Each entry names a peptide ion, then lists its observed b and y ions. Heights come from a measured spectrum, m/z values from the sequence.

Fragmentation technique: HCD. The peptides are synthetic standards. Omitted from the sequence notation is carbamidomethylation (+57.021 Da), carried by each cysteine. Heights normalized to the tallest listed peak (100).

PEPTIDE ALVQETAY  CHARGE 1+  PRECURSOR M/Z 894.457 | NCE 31
182.081	19	y1
185.128	100	b2
253.118	22	y2
284.197	69	b3
354.166	12	y3
412.255	37	b4
483.209	7	y4
541.298	35	b5
611.267	10	y5
642.346	20	b6
713.383	7	b7

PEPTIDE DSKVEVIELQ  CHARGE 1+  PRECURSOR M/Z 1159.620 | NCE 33
147.076	14	y1
203.066	3	b2
260.160	16	y2
331.161	33	b3
389.203	3	y3
430.230	70	b4
502.287	4	y4
559.272	100	b5
601.356	2	y5
658.341	81	b6
771.425	45	b7
900.467	35	b8
1013.551	18	b9

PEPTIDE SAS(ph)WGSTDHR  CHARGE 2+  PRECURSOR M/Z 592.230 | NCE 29
159.076	12	b2
175.119	14	y1
308.146	2	y5^2+
312.178	75	y2
326.075	10	b3
336.657	2	y6^2+
427.205	7	y3
429.696	30	y7^2+
513.195	8	y8^2+
528.253	14	y4
615.284	25	y5
672.306	100	y6
858.385	55	y7
1025.384	4	y8

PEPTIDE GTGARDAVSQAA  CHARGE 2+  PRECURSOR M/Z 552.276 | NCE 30
159.076	5	b2
161.092	36	y2
216.098	44	b3
287.135	16	b4
289.151	7	y3
364.688	19	b8^2+
376.183	8	y4
408.204	8	b9^2+
472.233	21	b10^2+
507.752	22	b11^2+
629.300	14	b7
728.369	100	b8
815.401	35	b9
943.459	54	b10
945.475	7	y10

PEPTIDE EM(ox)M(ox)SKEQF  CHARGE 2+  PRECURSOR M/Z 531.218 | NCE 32
166.086	100	y1
277.085	18	b2
294.145	10	y2
466.696	9	y7^2+
551.282	23	y4
638.314	35	y5
785.350	48	y6
896.349	5	b7

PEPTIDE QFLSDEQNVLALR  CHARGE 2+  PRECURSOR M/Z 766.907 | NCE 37
175.119	34	y1
276.134	24	b2
288.203	15	y2
359.240	27	y3
389.218	15	b3
472.324	36	y4
571.393	14	y5
685.436	28	y6
813.494	36	y7
942.537	52	y8
1057.564	38	y9
1144.596	100	y10
1257.680	61	y11
1404.748	6	y12

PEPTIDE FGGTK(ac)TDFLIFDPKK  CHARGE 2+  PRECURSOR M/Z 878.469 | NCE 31
147.113	7	y1
205.097	5	b2
262.119	8	b3
275.208	5	y2
363.166	2	b4
372.261	100	y3
487.287	16	y4
533.272	5	b5
634.356	27	y5
697.390	6	y11^2+
747.440	20	y6
747.914	6	y12^2+
749.346	5	b7
776.424	7	y13^2+
804.935	8	y14^2+
805.417	4	b14^2+
860.524	19	y7
896.415	2	b8
1007.592	22	y8
1009.499	6	b9
1122.619	32	y9
1223.667	48	y10
1384.678	2	b12
1393.773	14	y11
1551.842	2	y13

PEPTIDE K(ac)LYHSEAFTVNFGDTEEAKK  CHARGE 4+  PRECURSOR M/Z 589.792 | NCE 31
147.113	60	y1
275.208	23	y2
284.197	23	b2
346.245	20	y3
353.193	8	y6^2+
400.701	6	b6^2+
436.219	35	b7^2+
475.287	24	y4
509.753	7	b8^2+
512.751	22	y9^2+
551.263	94	b14^3+
560.277	54	b9^2+
569.772	35	y10^2+
584.319	7	b4
604.330	26	y5
619.307	34	y11^2+
669.830	9	y12^2+
671.351	8	b5
705.378	45	y6
800.394	30	b6
820.405	51	y7
871.431	86	b7
877.426	100	y8
1018.499	51	b8
1024.495	42	y9
1119.547	27	b9
1138.537	30	y10

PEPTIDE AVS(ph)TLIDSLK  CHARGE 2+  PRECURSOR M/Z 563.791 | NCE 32
147.113	33	y1
171.113	59	b2
260.197	11	y2
338.111	17	b3
347.229	37	y3
462.256	50	y4
528.273	5	y9^2+
575.340	100	y5
688.424	57	y6
789.472	36	y7
956.470	68	y8

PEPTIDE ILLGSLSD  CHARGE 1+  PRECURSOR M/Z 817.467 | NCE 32
221.077	27	y2
227.175	100	b2
334.161	9	y3
340.259	15	b3
397.281	11	b4
421.193	4	y4
478.214	8	y5
484.313	34	b5
591.298	24	y6
597.397	7	b6
704.383	13	y7

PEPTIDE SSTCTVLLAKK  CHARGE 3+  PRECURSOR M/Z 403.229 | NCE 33
147.113	47	y1
175.071	35	b2
230.168	8	y4^2+
275.208	60	y2
276.119	4	b3
286.710	8	y5^2+
336.244	1	y6^2+
346.245	84	y3
386.768	2	y7^2+
436.150	4	b4
459.329	100	y4
466.784	22	y8^2+
517.307	8	y9^2+
537.197	4	b5
560.823	3	y10^2+
572.413	87	y5
671.481	27	y6
772.529	41	y7
932.560	11	y8